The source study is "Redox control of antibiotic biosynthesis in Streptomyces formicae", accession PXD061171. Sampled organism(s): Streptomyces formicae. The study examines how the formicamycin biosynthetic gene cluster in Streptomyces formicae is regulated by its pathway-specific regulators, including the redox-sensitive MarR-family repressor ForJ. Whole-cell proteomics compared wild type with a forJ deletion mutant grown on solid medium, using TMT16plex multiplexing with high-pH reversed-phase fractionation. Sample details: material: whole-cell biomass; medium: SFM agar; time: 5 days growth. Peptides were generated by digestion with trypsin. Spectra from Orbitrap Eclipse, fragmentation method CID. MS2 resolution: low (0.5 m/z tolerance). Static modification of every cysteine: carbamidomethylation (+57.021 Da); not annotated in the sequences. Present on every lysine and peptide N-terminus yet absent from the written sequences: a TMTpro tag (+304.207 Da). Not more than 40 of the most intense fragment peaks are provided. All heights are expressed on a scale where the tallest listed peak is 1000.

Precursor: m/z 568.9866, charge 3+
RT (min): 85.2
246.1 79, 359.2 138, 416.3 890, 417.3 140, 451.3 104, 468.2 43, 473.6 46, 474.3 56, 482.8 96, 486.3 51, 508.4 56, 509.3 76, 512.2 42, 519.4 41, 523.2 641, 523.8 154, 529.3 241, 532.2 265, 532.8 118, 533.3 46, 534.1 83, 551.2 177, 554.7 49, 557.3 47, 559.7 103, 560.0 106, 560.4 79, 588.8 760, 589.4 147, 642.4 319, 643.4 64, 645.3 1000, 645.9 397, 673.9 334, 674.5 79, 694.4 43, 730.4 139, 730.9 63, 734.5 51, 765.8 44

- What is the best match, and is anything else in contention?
  DDQAETVLLGLAR [99%]

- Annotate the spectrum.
  645.3 b9^2 or b3-18 | 416.3 y4 | 588.8 b8^2 | 523.2 b7-18^2 | 673.9 b10^2 | 642.4 y6 | 532.2 b7^2 | 529.3 y5 | 417.3 y4 iso1 | 730.4 b11^2 | 359.2 y3 | 482.8 b6^2 | 246.1 y2 | 486.3 y9^2 | 734.5 b4 | 765.8 b12^2

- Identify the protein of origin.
  tRNA(Ile)-lysidine synthase (tilS, A0ABY3WIW5), residues 167 to 179.

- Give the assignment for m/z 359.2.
  The m/z 359.2 peak is y3, meaning the last 3 residues (LAR), charge 1+.

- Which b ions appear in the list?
  b4, b6, b7, b8, b10, b11 and b12.